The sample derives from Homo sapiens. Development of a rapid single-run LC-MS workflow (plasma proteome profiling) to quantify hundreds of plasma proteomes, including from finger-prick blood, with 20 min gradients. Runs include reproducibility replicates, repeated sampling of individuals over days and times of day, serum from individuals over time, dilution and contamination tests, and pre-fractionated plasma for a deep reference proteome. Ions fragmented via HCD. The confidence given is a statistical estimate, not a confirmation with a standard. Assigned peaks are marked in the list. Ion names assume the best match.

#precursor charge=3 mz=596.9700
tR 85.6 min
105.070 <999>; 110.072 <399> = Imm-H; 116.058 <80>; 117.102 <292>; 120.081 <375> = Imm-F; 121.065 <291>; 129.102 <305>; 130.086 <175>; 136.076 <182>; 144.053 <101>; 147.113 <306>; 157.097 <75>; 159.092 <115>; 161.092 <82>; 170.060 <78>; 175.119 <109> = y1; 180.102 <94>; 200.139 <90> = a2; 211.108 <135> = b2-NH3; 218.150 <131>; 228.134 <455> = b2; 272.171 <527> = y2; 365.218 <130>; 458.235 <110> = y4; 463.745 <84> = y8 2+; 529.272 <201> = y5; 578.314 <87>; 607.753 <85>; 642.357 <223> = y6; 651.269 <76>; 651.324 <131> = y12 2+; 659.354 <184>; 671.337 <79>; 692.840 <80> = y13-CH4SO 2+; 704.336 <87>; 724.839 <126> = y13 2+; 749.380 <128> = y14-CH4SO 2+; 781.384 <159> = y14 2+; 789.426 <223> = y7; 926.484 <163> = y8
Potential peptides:
  VQLM(ox)GNGFHFLAGEPR | high
Theoretical neutral mass: 1787.8777 Da
Error: +5.8 ppm
Matched intensity: 48%
Neutral mass: 1787.888 Da
Order taken from the database: V1-Q2, G5-F8, G13-E14